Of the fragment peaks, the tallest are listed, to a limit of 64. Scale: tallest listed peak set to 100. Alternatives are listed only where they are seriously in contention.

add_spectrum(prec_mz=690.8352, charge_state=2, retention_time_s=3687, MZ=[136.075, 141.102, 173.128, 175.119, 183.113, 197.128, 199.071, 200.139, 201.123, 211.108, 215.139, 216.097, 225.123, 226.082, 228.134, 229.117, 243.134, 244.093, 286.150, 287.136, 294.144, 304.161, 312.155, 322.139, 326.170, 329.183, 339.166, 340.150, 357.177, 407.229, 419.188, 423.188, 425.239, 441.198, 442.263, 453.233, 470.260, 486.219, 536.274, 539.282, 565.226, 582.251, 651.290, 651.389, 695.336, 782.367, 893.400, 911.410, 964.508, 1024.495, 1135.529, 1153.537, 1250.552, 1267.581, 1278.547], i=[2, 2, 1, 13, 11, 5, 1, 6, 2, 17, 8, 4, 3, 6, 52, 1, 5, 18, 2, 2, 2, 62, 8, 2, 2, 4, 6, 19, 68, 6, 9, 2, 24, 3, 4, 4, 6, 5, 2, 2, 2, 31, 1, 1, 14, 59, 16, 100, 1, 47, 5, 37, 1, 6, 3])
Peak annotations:
175.119: y1
304.161: y2
419.188: y3
582.251: y4
695.336: y5
782.367: y6
911.410: y7
1024.495: y8
1153.537: y9
1267.581: y10
228.134: b2
357.177: b3
470.260: b4
286.150: y2-H2O
287.136: y2-NH3
565.226: y4-NH3
893.400: y7-H2O
1135.529: y9-H2O
1250.552: y10-NH3
211.108: b2-NH3
339.166: b3-H2O
340.150: b3-NH3
453.233: b4-NH3
200.139: a2
329.183: a3
442.263: a4
173.128: int. SI-CO
183.113: int. SI-H2O
201.123: int. SI
215.139: int. EI-CO
216.097: int. NE-CO
225.123: int. EI-H2O
226.082: int. NE-H2O
243.134: int. EI
244.093: int. NE
486.219: int. NEIE
136.075: Imm-Y
Candidates:
1. LNEIESIYDER (high)
Monoisotopic mass: 1379.6569 Da | Precursor mass error: -0.7 ppm | Intensity explained: 91% | Residues whose order the peaks leave open: none

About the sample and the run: The origin of the sample is Homo sapiens. Fragmentation | HCD.